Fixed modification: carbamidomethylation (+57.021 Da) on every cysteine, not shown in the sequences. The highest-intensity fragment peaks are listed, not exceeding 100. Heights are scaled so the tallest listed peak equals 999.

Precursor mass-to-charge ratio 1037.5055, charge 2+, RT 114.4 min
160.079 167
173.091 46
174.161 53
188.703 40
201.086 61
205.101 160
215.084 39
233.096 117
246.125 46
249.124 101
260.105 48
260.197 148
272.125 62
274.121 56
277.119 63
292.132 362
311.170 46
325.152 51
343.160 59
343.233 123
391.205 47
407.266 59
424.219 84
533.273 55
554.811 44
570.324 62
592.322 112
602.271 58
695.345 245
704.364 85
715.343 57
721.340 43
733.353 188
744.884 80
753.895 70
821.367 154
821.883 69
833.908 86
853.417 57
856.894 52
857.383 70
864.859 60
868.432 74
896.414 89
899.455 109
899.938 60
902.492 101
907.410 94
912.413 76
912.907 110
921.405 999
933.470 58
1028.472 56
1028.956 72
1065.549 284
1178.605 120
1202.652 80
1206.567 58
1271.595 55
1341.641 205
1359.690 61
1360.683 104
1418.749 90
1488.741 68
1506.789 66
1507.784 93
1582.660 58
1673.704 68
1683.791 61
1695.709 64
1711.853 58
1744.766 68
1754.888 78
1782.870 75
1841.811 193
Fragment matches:
  249.124 a2
  274.121 y2-H2O
  277.119 b2
  292.132 y2
  311.170 int. PNV
  343.160 int. PSGT
  391.205 y3
  592.322 int. PPLFH
  715.343 y7-H2O
  733.353 y7
  833.908 b15-NH3 2+
  868.432 b7
  896.414 y8
  899.455 y16 2+
  1178.605 b10
  1206.567 y11
  1341.641 b11
  1683.791 b15
  1754.888 a16
  1782.870 b16
Plausible peptides:
* FEPPLFHPNVYPSGTVCL: 0.85
Mods: only the fixed ones
Theoretical neutral mass: 2073.0030 Da
Matched intensity: 27%
Precursor neutral mass: 2072.996 Da
Residues the ladder does not order: F1-E2, P3-H7, P8-V10, P12-T15, C17-L18

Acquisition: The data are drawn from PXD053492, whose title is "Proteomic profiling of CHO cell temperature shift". Source organism: Cricetulus griseus. Sample details: strain: CHO-K1 (monoclonal antibody producing); material: cells; medium: SFM-II; treatment: temperature shift to 31 °C. Digested with trypsin. Acquired on Orbitrap Eclipse with HCD.